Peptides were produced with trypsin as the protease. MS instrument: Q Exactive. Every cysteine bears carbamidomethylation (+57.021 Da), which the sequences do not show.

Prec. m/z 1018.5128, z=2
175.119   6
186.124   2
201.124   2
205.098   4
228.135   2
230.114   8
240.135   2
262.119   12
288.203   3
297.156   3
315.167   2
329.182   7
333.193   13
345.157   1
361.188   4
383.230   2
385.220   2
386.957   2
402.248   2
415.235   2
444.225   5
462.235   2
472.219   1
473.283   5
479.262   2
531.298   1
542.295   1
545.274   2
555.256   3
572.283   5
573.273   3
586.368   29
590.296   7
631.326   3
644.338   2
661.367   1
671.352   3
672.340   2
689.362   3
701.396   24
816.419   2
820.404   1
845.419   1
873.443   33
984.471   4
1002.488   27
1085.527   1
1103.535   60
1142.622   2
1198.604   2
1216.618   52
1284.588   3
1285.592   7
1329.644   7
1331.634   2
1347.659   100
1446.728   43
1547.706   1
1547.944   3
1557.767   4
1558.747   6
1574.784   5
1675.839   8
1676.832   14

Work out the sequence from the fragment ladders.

The neutral mass calculated from the precursor m/z 1018.5128 and charge 2+ is 2035.011 Da.

In the y series, reading runs from the C-terminus and begins at water plus a proton (19.018):
y1 175.119: +156.101 = R
y2 288.203: +113.084 = L/I
y3 402.248: +114.045 = N
y4 473.283: +71.035 = A
y5 586.368: +113.085 = L/I
y6 701.396: +115.028 = D
y7 816.419: +115.023 = D
y8 873.443: +57.024 = G
y9 1002.488: +129.045 = E
y10 1103.535: +101.047 = T
y11 1216.618: +113.083 = L/I
y12 1347.659: +131.041 = M
y13 1446.728: +99.069 = V
y14 1574.784: +128.056 = Q
y15 1675.839: +101.055 = T
Interval from the last y ion to the full peptide (MH+): 360.18 = a gap, left open

b ladder, read from the N-terminal end, beginning with a proton (1.007):
b2 205.098: +204.091 = perhaps F + G (order unknown)
b3 262.119: +57.021 = G
b4 361.188: +99.069 = V
b5 462.235: +101.047 = T
b6 590.296: +128.061 = Q
b7 689.362: +99.066 = V
b8 820.404: +131.042 = M

Putting the steps together: [204.091]GVTQVMLTEGDDLANLR. This is not a full sequence. Read L as L or I.

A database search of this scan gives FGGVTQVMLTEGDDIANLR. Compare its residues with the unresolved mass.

- FG: calculated 204.090, observed 204.091
Its calculated mass is 2035.004 Da, and the precursor gives 2035.011.

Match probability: 99%
Assigned peaks: y12+ (1347.66), y10+ (1103.54), y11+ (1216.62), y13+ (1446.73), y8+ (873.44), y5+ (586.37), y9+ (1002.49), y6+ (701.40), y15+ 13C (1676.83), a4+ (333.19), b3+ (262.12), y15+ (1675.84), internal TQ (230.11), y12-H2O+ (1329.64), internal VTQ (329.18), b6+ (590.30), y1+ (175.12), y4+ (473.28), b5-H2O+ (444.23), b6-H2O+ (572.28), y14+ (1574.78), y9-H2O+ (984.47), b4+ (361.19), y14-NH3+ (1557.77), b2+ (205.10), b6-NH3+ (573.27), b7+ (689.36), b7-H2O+ (671.35), y2+ (288.20), y11-H2O+ (1198.60), y3+ (402.25), internal VT (201.12), b5+ (462.24), y7+ (816.42), y3-NH3+ (385.22), internal QV (228.14), internal GGVT (315.17), b7-NH3+ (672.34), b8+ (820.40), y10-H2O+ (1085.53), a7+ (661.37)